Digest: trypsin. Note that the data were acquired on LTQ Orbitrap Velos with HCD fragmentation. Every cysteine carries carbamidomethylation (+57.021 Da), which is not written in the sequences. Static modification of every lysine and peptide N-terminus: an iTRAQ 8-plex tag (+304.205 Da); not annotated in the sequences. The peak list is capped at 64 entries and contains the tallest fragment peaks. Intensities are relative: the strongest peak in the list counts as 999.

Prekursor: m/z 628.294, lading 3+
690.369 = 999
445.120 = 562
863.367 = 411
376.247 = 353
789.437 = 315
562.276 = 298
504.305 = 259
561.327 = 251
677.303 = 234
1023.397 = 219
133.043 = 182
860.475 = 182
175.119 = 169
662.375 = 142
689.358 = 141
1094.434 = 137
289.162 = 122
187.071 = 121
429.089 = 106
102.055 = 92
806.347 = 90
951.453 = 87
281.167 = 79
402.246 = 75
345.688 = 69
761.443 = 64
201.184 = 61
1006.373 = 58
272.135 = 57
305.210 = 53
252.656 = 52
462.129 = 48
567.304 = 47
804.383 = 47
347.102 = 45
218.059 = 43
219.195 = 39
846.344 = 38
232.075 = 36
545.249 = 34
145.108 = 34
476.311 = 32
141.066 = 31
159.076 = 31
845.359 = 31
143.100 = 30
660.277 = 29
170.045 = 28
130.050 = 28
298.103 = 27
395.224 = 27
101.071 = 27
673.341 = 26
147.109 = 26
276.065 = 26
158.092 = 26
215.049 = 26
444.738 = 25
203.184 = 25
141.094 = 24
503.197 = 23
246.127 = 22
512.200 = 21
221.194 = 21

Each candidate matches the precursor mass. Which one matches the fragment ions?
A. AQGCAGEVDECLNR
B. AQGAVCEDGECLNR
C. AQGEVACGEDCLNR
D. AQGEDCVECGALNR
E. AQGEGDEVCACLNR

The answer is C. b and y ions that find a matching peak: 8 for A, 8 for B, 16 for C, 7 for D and 8 for E.

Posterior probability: 0.99
Peak annotations: 101.071 = Imm-Q | 102.055 = Imm-E | 133.043 = Imm-C(cam) | 158.092 = y(1)-NH3 | 159.076 = internal-GE-CO | 175.119 = y(1) | 187.071 = internal-GE | 218.059 = internal-CG | 232.075 = internal-AC | 272.135 = y(2)-NH3 | 276.065 = internal-DC | 289.162 = y(2) | 305.210 = intact tag | 347.102 = internal-CGE | 376.247 = b(1) | 402.246 = y(3) | 462.129 = internal-CGED | 476.311 = a(2) | 503.197 = y(8)-H2O++ | 504.305 = b(2) | 512.200 = y(8)++ | 545.249 = y(4)-NH3 | 561.327 = b(3) | 562.276 = y(4) | 660.277 = y(5)-NH3 | 662.375 = a(4) | 673.341 = b(4)-NH3 | 677.303 = y(5) | 690.369 = b(4) | 761.443 = a(5) | 789.437 = b(5) | 806.347 = y(6) | 845.359 = y(7)-H2O | 846.344 = y(7)-NH3 | 860.475 = b(6) | 863.367 = y(7) | 1006.373 = y(8)-NH3 | 1023.397 = y(8) | 1094.434 = y(9)